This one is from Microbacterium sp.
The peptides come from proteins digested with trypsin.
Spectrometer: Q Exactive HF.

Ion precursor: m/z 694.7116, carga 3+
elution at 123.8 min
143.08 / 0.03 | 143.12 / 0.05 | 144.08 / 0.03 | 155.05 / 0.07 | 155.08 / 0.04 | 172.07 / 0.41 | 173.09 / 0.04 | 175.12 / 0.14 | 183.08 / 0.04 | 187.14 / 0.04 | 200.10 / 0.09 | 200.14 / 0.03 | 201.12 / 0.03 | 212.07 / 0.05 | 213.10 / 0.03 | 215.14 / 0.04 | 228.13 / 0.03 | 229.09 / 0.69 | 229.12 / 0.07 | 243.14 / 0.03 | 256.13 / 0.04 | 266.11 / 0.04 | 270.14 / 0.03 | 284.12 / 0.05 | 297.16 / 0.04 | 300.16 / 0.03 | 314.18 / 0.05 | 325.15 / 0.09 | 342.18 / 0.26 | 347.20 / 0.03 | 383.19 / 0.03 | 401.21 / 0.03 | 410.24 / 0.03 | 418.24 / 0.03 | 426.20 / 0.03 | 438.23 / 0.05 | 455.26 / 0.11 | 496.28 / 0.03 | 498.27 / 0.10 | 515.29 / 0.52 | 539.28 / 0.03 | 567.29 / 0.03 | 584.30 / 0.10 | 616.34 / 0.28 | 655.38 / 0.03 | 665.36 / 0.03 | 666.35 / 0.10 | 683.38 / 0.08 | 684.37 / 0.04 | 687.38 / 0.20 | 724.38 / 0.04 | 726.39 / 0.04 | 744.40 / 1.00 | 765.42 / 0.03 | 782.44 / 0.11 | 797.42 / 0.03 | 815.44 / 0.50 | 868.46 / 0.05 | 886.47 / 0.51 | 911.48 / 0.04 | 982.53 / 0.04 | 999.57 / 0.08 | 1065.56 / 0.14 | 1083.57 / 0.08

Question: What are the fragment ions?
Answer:
ion	m/z
y1 +R	175.12
y3 +TA	347.20
y4 +A	418.24
y5 +P	515.29
y6 +T	616.34
y7 +A	687.38
y8 +G	744.40
y9 +A	815.44
y10 +A	886.47
y11 +I	999.57
b2 +NG	172.07
b3 +G	229.09
b4 +L	342.18
b5 +L	455.26
b6 +E	584.30
b7 +V	683.38
b8 +V	782.44
b9 +E	911.48
b10 +A	982.53
b11 +T	1083.57
y5-NH3	498.27
y8-H2O	726.39
y10-H2O	868.46
b2-NH3	155.05
b3-NH3	212.07
b4-NH3	325.15
b5-NH3	438.23
b7-H2O	665.36
b7-NH3	666.35
b8-NH3	765.42
b11-H2O	1065.56
a2	144.08
a4	314.18
a7	655.38
int AA	143.08
int AT-H2O	155.08
int AT	173.09
int TI-CO	187.14
int AAG	200.10
int EV-CO	201.12
int TI	215.14
int GGL	228.13
int EV	229.12
int LE	243.14
int ATP	270.14
int VEA	300.16

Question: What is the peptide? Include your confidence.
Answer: NGGLLEVVEATIAAGATPATAR
Certainty: 0.99

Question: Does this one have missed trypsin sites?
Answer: Zero missed sites.

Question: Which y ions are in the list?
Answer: y1, y3, y4, y5, y6, y7, y8, y9, y10 and y11.

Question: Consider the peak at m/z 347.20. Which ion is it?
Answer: m/z 347.20 is due to y3, that is, the last 3 residues (TAR), charge 1+.

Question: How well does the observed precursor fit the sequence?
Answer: From the calculated m/z, 694.7112, an error of +0.6 ppm follows.